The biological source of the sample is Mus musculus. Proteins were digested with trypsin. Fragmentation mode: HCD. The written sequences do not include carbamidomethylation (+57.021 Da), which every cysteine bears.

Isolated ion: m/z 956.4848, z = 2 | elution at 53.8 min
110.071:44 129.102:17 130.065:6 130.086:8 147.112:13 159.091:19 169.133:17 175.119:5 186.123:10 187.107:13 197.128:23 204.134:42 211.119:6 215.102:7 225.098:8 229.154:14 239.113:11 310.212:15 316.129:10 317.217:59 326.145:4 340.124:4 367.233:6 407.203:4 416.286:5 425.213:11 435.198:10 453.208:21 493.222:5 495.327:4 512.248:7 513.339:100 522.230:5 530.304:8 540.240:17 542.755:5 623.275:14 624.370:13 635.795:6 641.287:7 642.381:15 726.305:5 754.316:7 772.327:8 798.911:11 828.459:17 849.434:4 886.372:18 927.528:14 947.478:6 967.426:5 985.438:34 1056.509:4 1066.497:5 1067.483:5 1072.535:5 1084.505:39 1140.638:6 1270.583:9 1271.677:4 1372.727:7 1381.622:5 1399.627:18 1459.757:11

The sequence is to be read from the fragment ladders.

For the precursor at m/z 956.4848 in charge state 2+, the neutral mass is 1910.955 Da.

The y ions, taken from the C-terminus, build up from water plus a proton (19.018):
y1 147.112: +128.094 = K
y2 204.134: +57.022 = G
y3 317.217: +113.083 = L/I
y4 416.286: +99.069 = V
y5 513.339: +97.053 = P
y6 642.381: +129.042 = E
y7 828.459: +186.078 = W
y8 927.528: +99.069 = V
y10 1140.638: +213.110 = possibly G + R, or N + V
y11 1271.677: +131.039 = M
y12 1372.727: +101.050 = T
y13 1459.757: +87.030 = S
Going from the last y ion to the whole peptide (MH+): 452.21 = a gap that this step does not resolve

Beginning at a proton (1.007), read the b ions from the N-terminus:
b2 215.102: +214.095 = possibly D + V
b4 453.208: +238.106 = possibly H + T
b5 540.240: +87.032 = S
b6 641.287: +101.047 = T
b7 772.327: +131.040 = M
b8 886.372: +114.045 = N
b9 985.438: +99.066 = V
b10 1084.505: +99.067 = V
b11 1270.583: +186.078 = W
b12 1399.627: +129.044 = E

Putting the steps together: [214.095 Da][238.106 Da]STMNVVWEPVLGK. This is not a full sequence. Read L as L or I.

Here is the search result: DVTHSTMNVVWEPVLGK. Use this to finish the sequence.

214.095 Da is DV, whose residues add up to 214.095.
238.106 Da is TH, whose residues add up to 238.107.
Total: 1910.956 Da calculated, 1910.955 Da from the precursor.

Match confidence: firm
What each peak is: 147.112 y1, 204.134 y2, 317.217 y3, 416.286 y4, 513.339 y5, 642.381 y6, 828.459 y7, 927.528 y8, 1140.638 y10, 1271.677 y11, 1372.727 y12, 1459.757 y13, 798.911 y14(2+), 849.434 y15(2+), 215.102 b2, 453.208 b4, 540.240 b5, 641.287 b6, 772.327 b7, 886.372 b8, 985.438 b9, 493.222 b9(2+), 1084.505 b10, 542.755 b10(2+), 1270.583 b11, 635.795 b11(2+), 1399.627 b12, 129.102 y1-18, 130.086 y1-17, 186.123 y2-18, 624.370 y6-18, 435.198 b4-18, 522.230 b5-18, 623.275 b6-18, 754.316 b7-18, 967.426 b9-18, 1066.497 b10-18, 1067.483 b10-17, 1381.622 b12-18, 187.107 a2, 425.213 a4, 512.248 a5, 1056.509 a10, 947.478 prec-18(2+), 169.133 int. PV-28, 197.128 int. PV, 211.119 int. TH-28, 225.098 int. HS, 239.113 int. TH, 310.212 int. PVL, 316.129 int. WE, 326.145 int. THS, 367.233 int. PVLG, 110.071 H immonium, 159.091 W immonium